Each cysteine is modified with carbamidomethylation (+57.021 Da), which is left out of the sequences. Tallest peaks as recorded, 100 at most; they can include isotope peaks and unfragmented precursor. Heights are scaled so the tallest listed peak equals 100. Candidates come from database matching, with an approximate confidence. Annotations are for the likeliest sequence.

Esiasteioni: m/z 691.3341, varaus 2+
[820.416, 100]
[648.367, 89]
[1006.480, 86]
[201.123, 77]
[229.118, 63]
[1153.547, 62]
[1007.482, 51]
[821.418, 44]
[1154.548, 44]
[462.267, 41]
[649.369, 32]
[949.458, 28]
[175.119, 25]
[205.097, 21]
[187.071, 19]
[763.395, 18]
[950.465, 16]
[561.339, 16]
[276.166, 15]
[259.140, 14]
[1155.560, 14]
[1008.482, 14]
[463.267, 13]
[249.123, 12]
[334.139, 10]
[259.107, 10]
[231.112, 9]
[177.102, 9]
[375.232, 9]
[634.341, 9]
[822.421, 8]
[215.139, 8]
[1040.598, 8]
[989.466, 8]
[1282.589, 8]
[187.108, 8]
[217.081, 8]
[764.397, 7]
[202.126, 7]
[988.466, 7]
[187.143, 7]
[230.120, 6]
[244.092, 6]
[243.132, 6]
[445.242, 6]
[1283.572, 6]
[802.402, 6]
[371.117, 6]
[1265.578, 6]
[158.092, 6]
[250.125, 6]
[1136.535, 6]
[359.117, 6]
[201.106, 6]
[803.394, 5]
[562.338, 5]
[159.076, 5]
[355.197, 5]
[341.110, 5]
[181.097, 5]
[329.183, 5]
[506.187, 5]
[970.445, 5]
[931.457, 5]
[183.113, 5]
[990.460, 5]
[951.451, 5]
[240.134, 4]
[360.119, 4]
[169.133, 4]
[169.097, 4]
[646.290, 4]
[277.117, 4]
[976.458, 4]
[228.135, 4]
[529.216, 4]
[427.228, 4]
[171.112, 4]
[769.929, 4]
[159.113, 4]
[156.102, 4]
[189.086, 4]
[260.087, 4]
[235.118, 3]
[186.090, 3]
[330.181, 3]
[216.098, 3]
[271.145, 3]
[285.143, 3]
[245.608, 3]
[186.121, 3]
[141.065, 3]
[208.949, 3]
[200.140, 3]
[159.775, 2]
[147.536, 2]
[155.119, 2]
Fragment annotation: 175.119: y(1); 276.166: y(2); 375.232: y(3); 462.267: y(4); 561.339: y(5); 648.367: y(6); 763.395: y(7); 820.416: y(8); 949.458: y(9); 1006.480: y(10); 1153.547: y(11); 1282.589: y(12); 229.118: b(2); 158.092: y(1)-NH3; 259.140: y(2)-NH3; 445.242: y(4)-NH3; 802.402: y(8)-H2O; 803.394: y(8)-NH3; 988.466: y(10)-H2O; 201.123: a(2); 159.076: internal GE-CO; 159.113: internal SV-CO; 169.097: internal SV-H2O; 177.102: internal FG-CO; 187.071: internal GE; 187.108: internal SV; 205.097: internal FG; 244.092: internal GEG; 249.123: internal EF-CO; 259.107: internal EF-H2O; 260.087: internal GDS; 277.117: internal EF; 334.139: internal EFG; 359.117: internal GEGD; 202.126: a(2) isotope; 230.120: b(2) isotope; 463.267: y(4) isotope; 562.338: y(5) isotope; 649.369: y(6) isotope; 764.397: y(7) isotope; 821.418: y(8) isotope; 822.421: y(8) 2nd isotope; 950.465: y(9) isotope; 989.466: y(10)-H2O isotope; 1007.482: y(10) isotope; 1008.482: y(10) 2nd isotope; 1154.548: y(11) isotope; 1155.560: y(11) 2nd isotope
Leading candidate: VEFGEGDSVSVTR, almost certain, 99%
Theoretical neutral mass: 1380.6521 Da
Error: +1.1 ppm
Intensity explained: 83%
From protein: Probable electron transfer flavoprotein subunit beta (MMYC01_200137, A0A150ASS3)
Position in protein: 155-167
Precursor neutral mass: 1380.654 Da

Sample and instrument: Sampled organism(s): Madurella mycetomatis. Sample details: strain: MM55; material: mycelia; treatment: iron limitation; time: 7 days; medium: iron-deplete yeast nitrogen base with glucose and glutamine, pH 6.5; extract: SDS lysate, FASP tryptic digest. The digestion used trypsin. Spectra were acquired by HCD fragmentation; the instrument was Q Exactive.